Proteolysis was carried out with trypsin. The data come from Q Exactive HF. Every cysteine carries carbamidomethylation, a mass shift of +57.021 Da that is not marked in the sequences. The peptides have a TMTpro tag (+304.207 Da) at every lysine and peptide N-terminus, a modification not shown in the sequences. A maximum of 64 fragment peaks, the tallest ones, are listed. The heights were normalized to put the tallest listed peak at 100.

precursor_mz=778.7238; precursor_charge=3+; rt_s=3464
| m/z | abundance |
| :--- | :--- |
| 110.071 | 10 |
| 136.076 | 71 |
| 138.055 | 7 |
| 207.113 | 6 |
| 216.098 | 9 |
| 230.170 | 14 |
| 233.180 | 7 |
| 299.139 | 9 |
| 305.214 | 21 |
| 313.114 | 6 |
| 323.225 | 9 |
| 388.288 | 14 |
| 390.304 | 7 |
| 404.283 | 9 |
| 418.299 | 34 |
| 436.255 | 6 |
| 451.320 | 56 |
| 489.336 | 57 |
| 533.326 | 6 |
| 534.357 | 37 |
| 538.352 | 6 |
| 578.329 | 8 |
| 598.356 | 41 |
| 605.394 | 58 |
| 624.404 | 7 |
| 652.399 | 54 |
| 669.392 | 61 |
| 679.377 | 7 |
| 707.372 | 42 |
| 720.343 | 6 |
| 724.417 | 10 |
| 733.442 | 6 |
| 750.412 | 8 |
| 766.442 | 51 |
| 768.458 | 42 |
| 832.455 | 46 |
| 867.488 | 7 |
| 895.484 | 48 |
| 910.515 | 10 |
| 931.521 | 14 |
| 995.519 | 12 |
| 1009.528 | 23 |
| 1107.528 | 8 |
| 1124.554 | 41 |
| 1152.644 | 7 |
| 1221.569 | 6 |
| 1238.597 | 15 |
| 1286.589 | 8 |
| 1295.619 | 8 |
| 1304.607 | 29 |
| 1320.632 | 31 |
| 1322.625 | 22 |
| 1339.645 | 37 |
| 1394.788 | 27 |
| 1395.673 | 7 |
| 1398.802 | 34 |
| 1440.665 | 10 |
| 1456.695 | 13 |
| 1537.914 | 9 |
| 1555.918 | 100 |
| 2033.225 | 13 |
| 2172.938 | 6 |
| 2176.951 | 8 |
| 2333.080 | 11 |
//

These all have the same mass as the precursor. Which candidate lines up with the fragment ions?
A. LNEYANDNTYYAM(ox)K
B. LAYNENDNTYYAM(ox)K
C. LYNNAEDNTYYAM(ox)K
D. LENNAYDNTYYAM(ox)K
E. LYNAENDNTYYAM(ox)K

B, LAYNENDNTYYAM(ox)K. The b and y ions that match come to 12 for A, 15 for B, 10 for C, 10 for D and 13 for E.

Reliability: 99%
Peak labels:
451.320	y1
598.356	y2
669.392	y3
832.455	y4
995.519	y5
720.343	y9^2+
418.299	b1
489.336	b2
652.399	b3
766.442	b4
895.484	b5
1009.528	b6
1124.554	b7
1238.597	b8
1339.645	b9
534.357	y2-CH4SO
605.394	y3-CH4SO
768.458	y4-CH4SO
931.521	y5-CH4SO
1107.528	b7-NH3
1221.569	b8-NH3
1322.625	b9-NH3
390.304	a1
624.404	a3
867.488	a5
216.098	int. NT
136.076	imm. Y
305.214	intact tag
Likely also present: VELSVGESK (2+), giving b2 533.326, y2 538.352, y4 724.417, b4 733.442, y6 910.515, y8 1152.644